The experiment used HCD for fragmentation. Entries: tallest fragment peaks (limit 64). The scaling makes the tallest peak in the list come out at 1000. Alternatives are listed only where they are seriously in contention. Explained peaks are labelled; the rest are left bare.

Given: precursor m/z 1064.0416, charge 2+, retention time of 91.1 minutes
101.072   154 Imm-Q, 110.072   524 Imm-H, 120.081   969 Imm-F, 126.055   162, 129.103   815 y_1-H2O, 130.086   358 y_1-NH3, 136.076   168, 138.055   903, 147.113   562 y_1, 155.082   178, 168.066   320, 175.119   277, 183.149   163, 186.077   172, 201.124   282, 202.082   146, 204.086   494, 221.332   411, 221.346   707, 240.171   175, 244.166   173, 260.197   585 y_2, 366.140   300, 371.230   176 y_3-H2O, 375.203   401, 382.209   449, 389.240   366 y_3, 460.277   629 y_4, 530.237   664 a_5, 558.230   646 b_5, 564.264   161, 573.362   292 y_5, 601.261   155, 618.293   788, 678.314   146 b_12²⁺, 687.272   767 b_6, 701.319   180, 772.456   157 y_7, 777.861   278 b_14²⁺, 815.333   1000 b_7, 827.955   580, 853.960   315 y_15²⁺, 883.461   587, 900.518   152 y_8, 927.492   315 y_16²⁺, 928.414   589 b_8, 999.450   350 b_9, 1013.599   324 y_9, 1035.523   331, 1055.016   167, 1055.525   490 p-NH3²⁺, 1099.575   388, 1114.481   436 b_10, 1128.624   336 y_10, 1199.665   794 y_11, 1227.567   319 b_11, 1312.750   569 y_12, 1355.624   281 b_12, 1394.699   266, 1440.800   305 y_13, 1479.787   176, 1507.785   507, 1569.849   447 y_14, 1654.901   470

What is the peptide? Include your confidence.
ASDFHEQIADLQAQIAELK
Posterior probability: 99%

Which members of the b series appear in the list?
b5, b6, b7, b8, b9, b10, b11, b12 and b14.

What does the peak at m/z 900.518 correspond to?
The peak at m/z 900.518 belongs to y_8, i.e. the last 8 residues (QAQIAELK), charge 1+.